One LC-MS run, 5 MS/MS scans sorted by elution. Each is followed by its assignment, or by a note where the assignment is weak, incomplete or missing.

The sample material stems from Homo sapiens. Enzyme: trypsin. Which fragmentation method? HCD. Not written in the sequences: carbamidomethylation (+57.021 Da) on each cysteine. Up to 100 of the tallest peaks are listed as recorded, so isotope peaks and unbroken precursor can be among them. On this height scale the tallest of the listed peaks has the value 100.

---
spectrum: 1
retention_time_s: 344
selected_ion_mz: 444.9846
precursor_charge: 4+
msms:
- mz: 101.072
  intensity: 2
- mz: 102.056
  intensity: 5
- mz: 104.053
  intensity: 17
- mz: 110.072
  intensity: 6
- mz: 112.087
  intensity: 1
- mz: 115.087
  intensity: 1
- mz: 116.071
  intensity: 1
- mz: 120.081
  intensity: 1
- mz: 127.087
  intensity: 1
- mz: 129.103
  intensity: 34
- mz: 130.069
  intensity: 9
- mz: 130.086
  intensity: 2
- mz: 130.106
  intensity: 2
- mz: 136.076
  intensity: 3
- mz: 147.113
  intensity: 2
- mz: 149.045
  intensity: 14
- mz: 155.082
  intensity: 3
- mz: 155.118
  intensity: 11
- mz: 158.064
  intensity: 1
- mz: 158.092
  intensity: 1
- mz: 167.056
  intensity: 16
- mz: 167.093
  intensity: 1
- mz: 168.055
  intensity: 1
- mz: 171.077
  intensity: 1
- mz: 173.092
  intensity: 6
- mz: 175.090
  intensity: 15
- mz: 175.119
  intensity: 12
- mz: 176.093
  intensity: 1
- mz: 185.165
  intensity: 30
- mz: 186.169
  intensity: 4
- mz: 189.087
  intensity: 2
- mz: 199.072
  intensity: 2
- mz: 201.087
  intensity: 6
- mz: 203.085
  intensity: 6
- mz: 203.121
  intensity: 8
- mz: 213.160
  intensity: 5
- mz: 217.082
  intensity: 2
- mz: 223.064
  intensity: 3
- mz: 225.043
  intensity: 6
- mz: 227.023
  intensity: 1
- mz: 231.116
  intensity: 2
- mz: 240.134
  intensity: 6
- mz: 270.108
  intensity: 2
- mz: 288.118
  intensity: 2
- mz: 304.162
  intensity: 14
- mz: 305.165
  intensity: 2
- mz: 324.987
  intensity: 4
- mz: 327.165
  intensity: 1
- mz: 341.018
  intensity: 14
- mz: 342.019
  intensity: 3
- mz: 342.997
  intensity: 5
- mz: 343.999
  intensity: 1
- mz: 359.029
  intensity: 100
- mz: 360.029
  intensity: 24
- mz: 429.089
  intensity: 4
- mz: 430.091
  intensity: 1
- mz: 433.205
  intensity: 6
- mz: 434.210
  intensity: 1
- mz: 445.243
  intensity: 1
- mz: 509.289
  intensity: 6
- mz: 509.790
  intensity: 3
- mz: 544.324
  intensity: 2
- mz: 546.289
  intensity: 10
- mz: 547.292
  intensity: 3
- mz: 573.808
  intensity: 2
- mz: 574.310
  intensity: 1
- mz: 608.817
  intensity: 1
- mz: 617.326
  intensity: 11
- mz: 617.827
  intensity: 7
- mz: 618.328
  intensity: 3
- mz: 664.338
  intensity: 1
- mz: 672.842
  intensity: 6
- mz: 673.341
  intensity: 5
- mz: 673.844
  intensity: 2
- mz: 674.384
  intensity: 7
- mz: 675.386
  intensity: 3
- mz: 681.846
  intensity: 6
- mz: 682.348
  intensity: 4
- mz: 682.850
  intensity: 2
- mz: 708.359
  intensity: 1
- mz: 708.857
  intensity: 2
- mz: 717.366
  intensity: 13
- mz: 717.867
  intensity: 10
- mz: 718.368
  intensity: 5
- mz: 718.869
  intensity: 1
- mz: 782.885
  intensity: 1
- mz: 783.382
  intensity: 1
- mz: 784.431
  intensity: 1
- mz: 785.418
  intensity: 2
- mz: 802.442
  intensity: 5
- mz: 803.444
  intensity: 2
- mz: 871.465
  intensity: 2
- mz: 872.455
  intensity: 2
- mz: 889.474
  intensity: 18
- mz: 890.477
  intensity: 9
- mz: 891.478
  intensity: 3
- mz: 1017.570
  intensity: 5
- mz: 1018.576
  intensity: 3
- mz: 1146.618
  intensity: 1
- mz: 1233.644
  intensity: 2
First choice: LVMAESEKSQKLEER
Estimated confidence: 0.99
Formula: C74H129N21O27S | Matched intensity: 45% | Protein match: Nuclear mitotic apparatus protein 1 (NUMA1, Q14980) | Neutral mass: 1775.909 Da
Identified fragments: 101.072 [Q immonium], 102.056 [E immonium], 104.053 [M immonium], 112.087 [R-17 immonium], 158.092 [y1-17], 175.119 [y1], 185.165 [a2], 186.169 [a2 13C], 213.160 [b2], 270.108 [int AES-18], 288.118 [int AES], 304.162 [y2], 305.165 [y2 13C], 433.205 [y3], 434.210 [y3 13C], 509.289 [y8(2+)], 509.790 [y8(2+) 13C], 546.289 [y4], 547.292 [y4 13C], 573.808 [y9(2+)], 574.310 [y9(2+) 13C], 608.817 [y10-17(2+)], 617.326 [y10(2+)], 617.827 [y10(2+) 13C], 618.328 [y10(2+) 13C2], 672.842 [y11-18(2+)], 673.341 [y11-18(2+) 13C], 673.844 [y11-18(2+) 13C2], 674.384 [y5], 675.386 [y5 13C], 681.846 [y11(2+)], 682.348 [y11(2+) 13C], 682.850 [y11(2+) 13C2], 708.359 [y12-18(2+)], 708.857 [y12-17(2+)], 717.366 [y12(2+)], 717.867 [y12(2+) 13C], 718.368 [y12(2+) 13C2], 718.869 [y12(2+) 13C3], 782.885 [y13(2+)], 783.382 [y13(2+) 13C], 784.431 [y6-18], 785.418 [y6-17], 802.442 [y6], 803.444 [y6 13C], 871.465 [y7-18], 872.455 [y7-17], 889.474 [y7], 890.477 [y7 13C], 891.478 [y7 13C2], 1017.570 [y8], 1018.576 [y8 13C], 1146.618 [y9], 1233.644 [y10]

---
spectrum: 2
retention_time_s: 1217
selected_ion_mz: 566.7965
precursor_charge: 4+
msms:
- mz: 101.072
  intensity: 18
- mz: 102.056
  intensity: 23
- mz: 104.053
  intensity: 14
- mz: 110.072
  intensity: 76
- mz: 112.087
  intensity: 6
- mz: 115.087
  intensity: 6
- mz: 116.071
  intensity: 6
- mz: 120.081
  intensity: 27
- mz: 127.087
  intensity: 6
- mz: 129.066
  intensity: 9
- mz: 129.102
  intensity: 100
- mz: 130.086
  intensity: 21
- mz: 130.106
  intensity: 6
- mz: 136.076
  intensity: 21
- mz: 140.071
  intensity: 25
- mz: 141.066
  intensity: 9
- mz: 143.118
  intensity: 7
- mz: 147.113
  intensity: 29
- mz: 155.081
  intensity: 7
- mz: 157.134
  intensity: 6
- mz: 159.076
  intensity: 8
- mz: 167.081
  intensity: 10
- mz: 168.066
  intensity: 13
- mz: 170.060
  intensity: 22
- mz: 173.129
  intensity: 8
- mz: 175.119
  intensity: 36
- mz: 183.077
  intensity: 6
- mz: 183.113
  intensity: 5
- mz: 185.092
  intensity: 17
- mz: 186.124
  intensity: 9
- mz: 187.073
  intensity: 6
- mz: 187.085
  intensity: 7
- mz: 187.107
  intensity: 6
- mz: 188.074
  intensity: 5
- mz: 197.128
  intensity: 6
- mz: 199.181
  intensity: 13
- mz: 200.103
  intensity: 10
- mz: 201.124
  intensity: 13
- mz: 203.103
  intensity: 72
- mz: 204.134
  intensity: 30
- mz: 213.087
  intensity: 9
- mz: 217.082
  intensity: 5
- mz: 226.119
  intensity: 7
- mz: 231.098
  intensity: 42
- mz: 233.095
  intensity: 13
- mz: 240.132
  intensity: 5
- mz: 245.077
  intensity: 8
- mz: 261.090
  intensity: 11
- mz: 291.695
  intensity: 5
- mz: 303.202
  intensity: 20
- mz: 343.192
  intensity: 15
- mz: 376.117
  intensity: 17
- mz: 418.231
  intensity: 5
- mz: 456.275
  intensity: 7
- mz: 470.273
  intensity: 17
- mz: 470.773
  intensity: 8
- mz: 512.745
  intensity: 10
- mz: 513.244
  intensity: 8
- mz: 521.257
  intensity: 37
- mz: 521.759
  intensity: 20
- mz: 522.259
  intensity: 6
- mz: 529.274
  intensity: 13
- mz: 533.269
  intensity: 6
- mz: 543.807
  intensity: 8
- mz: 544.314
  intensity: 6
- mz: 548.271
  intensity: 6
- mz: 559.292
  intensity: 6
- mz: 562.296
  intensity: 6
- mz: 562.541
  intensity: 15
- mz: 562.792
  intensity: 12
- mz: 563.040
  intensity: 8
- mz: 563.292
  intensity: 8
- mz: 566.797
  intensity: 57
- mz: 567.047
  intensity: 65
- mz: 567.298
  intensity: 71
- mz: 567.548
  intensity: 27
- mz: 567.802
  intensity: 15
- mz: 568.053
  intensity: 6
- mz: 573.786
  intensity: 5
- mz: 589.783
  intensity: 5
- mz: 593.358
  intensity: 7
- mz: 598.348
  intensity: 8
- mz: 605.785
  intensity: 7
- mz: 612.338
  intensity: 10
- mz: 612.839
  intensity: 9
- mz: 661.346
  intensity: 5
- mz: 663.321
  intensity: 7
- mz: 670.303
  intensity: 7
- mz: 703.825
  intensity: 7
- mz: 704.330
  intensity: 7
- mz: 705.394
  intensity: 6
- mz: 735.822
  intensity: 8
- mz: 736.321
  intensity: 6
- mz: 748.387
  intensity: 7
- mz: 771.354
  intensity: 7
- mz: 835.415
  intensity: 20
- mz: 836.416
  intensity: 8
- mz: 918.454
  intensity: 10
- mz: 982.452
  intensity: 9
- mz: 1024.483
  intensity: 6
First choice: RRPSLLSEFHPGSDRPQER
Estimated confidence: 0.99
Formula: C96H154N34O30 | Matched intensity: 43% | Protein match: Nuclear receptor corepressor 1 (NCOR1, O75376) | Neutral mass: 2263.157 Da
Identified fragments: 101.072 [Q immonium], 102.056 [E immonium], 110.072 [H immonium], 112.087 [R-17 immonium], 120.081 [F immonium], 175.119 [y1], 343.192 [y5(2+)], 470.273 [b8(2+)], 470.773 [b8(2+) 13C], 512.745 [y9-17(2+)], 513.244 [int PGSDR], 521.257 [y9(2+)], 521.759 [y9(2+) 13C], 522.259 [y9(2+) 13C2], 529.274 [y4], 543.807 [b9(2+)], 562.296 [precursor-18(4+)], 562.541 [precursor-17(4+)], 562.792 [precursor-17(4+) 13C], 563.040 [precursor-17(4+) 13C2], 563.292 [precursor-17(4+) 13C3], 566.797 [precursor(4+)], 567.047 [precursor(4+) 13C], 567.298 [precursor(4+) 13C2], 567.548 [precursor(4+) 13C3], 589.783 [y10(2+)], 593.358 [b5-17], 612.338 [b10(2+)], 612.839 [b10(2+) 13C], 663.321 [y11(2+)], 771.354 [y13(2+)], 1024.483 [y9-17]

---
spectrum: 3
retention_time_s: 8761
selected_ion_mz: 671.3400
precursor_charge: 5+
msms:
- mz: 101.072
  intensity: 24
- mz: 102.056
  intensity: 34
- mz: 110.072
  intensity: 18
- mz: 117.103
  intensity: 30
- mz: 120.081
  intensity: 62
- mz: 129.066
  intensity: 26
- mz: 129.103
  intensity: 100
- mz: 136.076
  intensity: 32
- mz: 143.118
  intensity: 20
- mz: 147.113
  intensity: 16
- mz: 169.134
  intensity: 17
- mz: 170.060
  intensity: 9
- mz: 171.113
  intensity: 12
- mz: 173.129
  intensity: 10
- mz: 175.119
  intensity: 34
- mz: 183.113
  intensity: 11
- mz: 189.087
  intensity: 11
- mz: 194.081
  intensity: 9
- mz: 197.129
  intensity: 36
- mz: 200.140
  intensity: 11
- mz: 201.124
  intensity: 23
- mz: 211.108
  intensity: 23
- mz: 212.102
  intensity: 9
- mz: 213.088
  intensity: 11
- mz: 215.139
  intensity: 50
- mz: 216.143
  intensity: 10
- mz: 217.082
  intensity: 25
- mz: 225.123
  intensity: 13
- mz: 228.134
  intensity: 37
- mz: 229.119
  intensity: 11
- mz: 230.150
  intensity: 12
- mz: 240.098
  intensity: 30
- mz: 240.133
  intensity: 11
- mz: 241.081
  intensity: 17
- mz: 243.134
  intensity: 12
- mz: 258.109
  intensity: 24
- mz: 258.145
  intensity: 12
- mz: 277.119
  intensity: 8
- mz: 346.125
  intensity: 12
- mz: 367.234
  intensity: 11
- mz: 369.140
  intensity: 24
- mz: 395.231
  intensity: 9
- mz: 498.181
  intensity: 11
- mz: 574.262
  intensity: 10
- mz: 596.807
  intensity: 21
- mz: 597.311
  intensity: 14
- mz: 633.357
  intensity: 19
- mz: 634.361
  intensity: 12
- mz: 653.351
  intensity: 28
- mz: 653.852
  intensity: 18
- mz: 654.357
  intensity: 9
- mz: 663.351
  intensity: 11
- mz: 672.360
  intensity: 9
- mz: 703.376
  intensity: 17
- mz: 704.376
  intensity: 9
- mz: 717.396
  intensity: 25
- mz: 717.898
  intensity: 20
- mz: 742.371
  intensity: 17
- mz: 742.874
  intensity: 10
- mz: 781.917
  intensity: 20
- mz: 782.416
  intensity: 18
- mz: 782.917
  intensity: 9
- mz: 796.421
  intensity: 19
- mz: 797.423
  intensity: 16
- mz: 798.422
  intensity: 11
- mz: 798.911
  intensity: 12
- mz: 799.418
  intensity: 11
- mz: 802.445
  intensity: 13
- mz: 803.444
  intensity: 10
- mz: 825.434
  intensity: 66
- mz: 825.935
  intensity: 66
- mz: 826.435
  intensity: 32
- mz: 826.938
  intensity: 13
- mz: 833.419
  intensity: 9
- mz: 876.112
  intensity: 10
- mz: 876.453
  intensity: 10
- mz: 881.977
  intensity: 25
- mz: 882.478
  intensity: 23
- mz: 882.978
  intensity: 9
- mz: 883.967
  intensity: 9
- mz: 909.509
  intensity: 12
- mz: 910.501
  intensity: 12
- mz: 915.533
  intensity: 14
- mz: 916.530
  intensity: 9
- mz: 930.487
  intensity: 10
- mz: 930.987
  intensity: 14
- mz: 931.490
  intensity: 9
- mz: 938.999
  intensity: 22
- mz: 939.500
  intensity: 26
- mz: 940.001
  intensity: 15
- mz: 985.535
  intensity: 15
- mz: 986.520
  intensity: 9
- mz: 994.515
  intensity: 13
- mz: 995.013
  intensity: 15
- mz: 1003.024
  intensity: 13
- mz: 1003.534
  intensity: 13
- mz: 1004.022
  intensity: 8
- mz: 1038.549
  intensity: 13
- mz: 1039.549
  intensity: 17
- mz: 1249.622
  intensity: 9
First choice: VQEQ[+0.9840]ELKSEFEQNLSEKLSEQELQFRR
Estimated confidence: 0.50
Other possibilities: VQEQELKSEFEQ[+0.9840]NLSEKLSEQELQFRR (0.25); VQEQELKSEFEQNLSEKLSEQELQFRR selected as M+1 (0.20)
Protein match: MICOS complex subunit MIC60 (IMMT, Q16891) | Neutral mass: 3351.664 Da
Identified fragments, assuming the first: 101.072 [Q immonium], 102.056 [E immonium], 120.081 [F immonium], 175.119 [y1], 200.140 [a2], 211.108 [b2-17], 228.134 [b2], 596.807 [y9(2+)], 597.311 [y9(2+) 13C], 653.351 [y10(2+)], 653.852 [y10(2+) 13C], 654.357 [y10(2+) 13C2], 717.396 [y11(2+)], 717.898 [y11(2+) 13C], 781.917 [y12(2+)], 782.416 [y12(2+) 13C], 782.917 [y12(2+) 13C2], 825.434 [y13(2+)], 825.935 [y13(2+) 13C], 826.435 [y13(2+) 13C2], 826.938 [y13(2+) 13C3], 881.977 [y14(2+)], 882.478 [y14(2+) 13C], 882.978 [y14(2+) 13C2], 930.487 [y15-17(2+)], 930.987 [y15-17(2+) 13C], 931.490 [y15-17(2+) 13C2], 938.999 [y15(2+)], 939.500 [y15(2+) 13C], 940.001 [y15(2+) 13C2], 994.515 [y16-17(2+)], 995.013 [y16-17(2+) 13C], 1003.024 [y16(2+)], 1003.534 [y16(2+) 13C]

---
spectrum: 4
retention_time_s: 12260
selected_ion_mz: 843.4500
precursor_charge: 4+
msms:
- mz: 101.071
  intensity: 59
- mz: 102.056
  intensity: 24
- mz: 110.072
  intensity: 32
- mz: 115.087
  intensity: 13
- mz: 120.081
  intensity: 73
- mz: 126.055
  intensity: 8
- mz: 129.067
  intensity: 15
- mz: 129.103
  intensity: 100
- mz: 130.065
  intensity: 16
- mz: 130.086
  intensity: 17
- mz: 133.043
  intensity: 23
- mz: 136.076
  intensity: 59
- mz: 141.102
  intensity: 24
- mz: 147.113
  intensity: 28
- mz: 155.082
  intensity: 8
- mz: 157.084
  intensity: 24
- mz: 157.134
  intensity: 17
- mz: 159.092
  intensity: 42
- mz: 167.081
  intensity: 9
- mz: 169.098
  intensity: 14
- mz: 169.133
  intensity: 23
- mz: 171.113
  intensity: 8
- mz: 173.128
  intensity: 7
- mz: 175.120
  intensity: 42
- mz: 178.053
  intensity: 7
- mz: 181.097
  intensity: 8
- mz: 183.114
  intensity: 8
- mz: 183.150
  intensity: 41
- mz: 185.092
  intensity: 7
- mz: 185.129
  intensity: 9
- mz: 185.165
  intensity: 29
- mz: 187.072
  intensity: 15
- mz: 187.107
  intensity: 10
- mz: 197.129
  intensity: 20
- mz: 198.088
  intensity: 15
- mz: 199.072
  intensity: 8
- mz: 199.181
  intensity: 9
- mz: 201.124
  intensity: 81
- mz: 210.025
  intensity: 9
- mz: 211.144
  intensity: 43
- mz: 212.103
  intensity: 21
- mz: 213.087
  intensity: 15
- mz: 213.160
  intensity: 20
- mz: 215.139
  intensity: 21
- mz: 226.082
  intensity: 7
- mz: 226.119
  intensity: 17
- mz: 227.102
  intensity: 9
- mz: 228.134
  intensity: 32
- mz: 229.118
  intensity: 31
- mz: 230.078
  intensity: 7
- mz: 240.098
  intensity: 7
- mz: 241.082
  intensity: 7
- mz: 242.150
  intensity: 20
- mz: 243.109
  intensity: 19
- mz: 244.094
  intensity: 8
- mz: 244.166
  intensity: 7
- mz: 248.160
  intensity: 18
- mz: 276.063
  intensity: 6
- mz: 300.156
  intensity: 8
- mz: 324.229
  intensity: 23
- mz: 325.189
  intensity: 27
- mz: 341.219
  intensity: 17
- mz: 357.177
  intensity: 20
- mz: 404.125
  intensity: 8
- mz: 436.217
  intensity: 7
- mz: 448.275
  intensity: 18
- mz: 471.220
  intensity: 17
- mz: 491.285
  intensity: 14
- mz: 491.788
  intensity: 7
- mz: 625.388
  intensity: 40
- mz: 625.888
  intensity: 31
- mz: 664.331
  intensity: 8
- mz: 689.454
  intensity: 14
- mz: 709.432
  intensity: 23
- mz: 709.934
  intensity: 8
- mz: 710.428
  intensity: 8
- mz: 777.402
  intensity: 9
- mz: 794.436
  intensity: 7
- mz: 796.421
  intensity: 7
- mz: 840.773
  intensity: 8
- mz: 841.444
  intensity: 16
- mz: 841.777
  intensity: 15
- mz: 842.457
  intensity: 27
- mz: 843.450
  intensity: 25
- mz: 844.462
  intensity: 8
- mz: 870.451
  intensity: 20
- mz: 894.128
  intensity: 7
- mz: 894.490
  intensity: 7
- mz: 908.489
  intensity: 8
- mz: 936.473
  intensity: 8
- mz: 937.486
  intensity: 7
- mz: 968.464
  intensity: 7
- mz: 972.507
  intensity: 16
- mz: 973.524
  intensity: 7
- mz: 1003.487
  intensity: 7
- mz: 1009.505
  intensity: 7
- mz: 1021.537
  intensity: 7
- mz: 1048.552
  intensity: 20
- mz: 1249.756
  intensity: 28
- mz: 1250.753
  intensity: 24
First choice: DLQNPIIVQLCDQWDNPAPVQHVKISLTK selected as M+1
Estimated confidence: 0.85
Formula: C150H241N41O45S | Matched intensity: 41% | Protein match: Structural maintenance of chromosomes flexible hinge domain-containing protein 1 (SMCHD1, A6NHR9) | Neutral mass: 3369.771 Da (M+1 peak)
Identified fragments: 101.071 [Q immonium], 110.072 [H immonium], 129.103 [y1-18], 130.086 [y1-17], 133.043 [C(cam) immonium], 147.113 [y1], 159.092 [W immonium], 201.124 [a2], 229.118 [b2], 248.160 [y2], 324.229 [int PII], 325.189 [int NPI], 341.219 [int IVQ], 357.177 [b3], 404.125 [int CDQ], 448.275 [y4], 471.220 [b4], 625.388 [y11(2+)], 625.888 [y11(2+) 13C], 664.331 [b6-17], 689.454 [y6], 709.432 [y13(2+)], 709.934 [y13(2+) 13C], 777.402 [b7-17], 794.436 [b7], 908.489 [y16-17(2+)], 972.507 [y17-17(2+)], 1249.756 [y11], 1250.753 [y11 13C]

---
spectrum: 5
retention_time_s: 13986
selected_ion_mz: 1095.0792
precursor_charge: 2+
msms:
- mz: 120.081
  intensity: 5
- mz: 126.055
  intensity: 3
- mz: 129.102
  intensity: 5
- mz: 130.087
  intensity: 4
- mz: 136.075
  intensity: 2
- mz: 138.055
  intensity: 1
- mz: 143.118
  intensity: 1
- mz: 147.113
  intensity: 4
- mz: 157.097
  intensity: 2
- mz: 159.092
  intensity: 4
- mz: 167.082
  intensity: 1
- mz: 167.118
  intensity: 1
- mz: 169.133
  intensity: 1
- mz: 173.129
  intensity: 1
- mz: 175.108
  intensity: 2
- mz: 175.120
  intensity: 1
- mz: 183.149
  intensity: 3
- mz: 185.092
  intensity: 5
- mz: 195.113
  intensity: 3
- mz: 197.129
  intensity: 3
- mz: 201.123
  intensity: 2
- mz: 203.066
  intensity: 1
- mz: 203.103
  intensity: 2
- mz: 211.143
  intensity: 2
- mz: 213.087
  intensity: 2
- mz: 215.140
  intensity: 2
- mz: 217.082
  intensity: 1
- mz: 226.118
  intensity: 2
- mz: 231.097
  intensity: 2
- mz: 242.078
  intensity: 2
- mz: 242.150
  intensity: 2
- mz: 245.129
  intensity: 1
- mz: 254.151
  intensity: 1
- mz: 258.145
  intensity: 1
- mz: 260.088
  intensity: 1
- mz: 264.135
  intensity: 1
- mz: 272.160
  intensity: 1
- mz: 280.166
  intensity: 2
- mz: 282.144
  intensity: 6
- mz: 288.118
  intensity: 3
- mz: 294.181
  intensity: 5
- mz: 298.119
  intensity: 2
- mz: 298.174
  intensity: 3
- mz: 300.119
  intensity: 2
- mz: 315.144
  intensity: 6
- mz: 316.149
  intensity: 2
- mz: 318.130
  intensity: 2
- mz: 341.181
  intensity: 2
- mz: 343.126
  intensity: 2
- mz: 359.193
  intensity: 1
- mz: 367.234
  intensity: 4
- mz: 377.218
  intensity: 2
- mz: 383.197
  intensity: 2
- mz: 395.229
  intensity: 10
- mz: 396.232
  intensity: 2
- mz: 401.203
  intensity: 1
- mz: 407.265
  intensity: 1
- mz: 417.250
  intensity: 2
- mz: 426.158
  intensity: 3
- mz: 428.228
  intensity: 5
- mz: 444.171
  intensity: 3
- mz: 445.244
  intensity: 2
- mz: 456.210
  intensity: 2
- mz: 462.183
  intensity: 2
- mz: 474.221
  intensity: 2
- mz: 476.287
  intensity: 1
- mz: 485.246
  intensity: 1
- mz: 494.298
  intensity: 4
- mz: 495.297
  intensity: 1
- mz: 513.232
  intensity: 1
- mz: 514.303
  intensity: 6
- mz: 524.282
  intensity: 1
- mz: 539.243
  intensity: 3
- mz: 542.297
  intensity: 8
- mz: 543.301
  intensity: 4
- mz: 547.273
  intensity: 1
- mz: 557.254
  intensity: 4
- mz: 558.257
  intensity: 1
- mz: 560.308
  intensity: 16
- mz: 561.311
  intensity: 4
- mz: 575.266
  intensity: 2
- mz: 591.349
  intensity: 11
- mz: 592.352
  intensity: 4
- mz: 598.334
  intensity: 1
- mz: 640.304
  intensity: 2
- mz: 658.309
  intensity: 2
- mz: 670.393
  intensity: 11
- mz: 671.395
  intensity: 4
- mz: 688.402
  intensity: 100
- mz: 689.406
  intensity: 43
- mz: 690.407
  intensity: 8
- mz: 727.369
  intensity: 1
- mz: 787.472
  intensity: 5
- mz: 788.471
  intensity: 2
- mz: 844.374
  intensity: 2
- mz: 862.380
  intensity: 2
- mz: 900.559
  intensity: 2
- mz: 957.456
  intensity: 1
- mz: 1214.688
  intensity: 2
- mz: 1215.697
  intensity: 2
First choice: TTDSGLTEGIWQLVPPSLFK
Estimated confidence: 0.99
Formula: C101H157N23O31 | Matched intensity: 81% | Protein match: BRCA1-A complex subunit RAP80 (UIMC1, Q96RL1) | Neutral mass: 2188.144 Da
Identified fragments: 120.081 [F immonium], 129.102 [y1-18], 130.087 [y1-17], 147.113 [y1], 159.092 [W immonium], 167.118 [int PP-28], 169.133 [int VP-28], 173.129 [int SL-28], 175.108 [a2], 185.092 [b2-18], 195.113 [int PP], 197.129 [int VP], 201.123 [int SL], 203.066 [int DS], 203.103 [b2], 213.087 [int TE-18], 215.140 [int LT], 217.082 [int TD], 231.097 [int TE], 242.078 [int DSG-18], 242.150 [int QL], 254.151 [int GLT-18], 258.145 [int SGL], 260.088 [int DSG], 264.135 [int PPS-18], 272.160 [int GLT], 280.166 [int PSL-18], 282.144 [int PPS], 288.118 [int TEG], 294.181 [y2], 298.174 [int PSL], 300.119 [b3-18], 315.144 [int WQ], 316.149 [int WQ 13C], 318.130 [b3], 359.193 [int SGLT], 395.229 [int PPSL], 396.232 [int PPSL 13C], 401.203 [int GLTE], 407.265 [y3], 428.228 [int IWQ], 444.171 [b5-18], 445.244 [int PSLF], 462.183 [b5], 476.287 [y4-18], 494.298 [y4], 495.297 [y4 13C], 542.297 [int PPSLF], 543.301 [int PPSLF 13C], 547.273 [a6], 557.254 [b6-18], 558.257 [b6-18 13C], 575.266 [b6], 591.349 [y5], 592.352 [y5 13C], 658.309 [b7-18], 670.393 [y6-18], 671.395 [y6-18 13C], 688.402 [y6], 689.406 [y6 13C], 690.407 [y6 13C2], 787.472 [y7], 788.471 [y7 13C], 844.374 [b9-18], 862.380 [b9], 900.559 [y8], 957.456 [b10-18], 1214.688 [y10], 1215.697 [y10 13C]